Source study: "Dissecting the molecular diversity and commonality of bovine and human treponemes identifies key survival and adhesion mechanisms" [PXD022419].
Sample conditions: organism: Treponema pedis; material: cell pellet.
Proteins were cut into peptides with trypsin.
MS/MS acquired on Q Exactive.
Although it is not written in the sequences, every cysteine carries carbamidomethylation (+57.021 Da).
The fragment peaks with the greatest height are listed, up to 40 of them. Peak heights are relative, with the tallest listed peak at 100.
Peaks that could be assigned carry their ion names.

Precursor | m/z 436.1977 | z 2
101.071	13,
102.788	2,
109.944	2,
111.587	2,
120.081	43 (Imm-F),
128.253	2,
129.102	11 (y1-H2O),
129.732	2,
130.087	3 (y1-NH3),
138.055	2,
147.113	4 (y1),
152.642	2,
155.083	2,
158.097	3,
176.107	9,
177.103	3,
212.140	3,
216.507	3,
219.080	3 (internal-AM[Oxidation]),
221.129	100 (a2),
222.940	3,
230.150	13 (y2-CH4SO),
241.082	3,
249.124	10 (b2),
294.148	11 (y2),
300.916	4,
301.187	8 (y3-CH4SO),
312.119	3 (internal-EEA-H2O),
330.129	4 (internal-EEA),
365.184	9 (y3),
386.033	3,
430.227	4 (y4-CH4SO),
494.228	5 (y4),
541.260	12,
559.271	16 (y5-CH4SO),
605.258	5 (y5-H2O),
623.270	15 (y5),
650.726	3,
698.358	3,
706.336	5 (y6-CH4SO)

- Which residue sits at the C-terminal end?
  Lysine, K.

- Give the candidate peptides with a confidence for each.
  TFEEAM[Oxidation]K [very strong]

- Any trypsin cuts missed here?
  Missed cleavages: none.

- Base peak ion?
  For m/z 221.129, the assignment is a2: the first 2 residues (TF), charge 1+, minus CO.

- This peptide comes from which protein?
  Malate dehydrogenase (TPE_1890, S6A8T0, Treponema pedis), residues 297 to 303.

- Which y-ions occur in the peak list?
  y1, y2, y3, y4 and y5.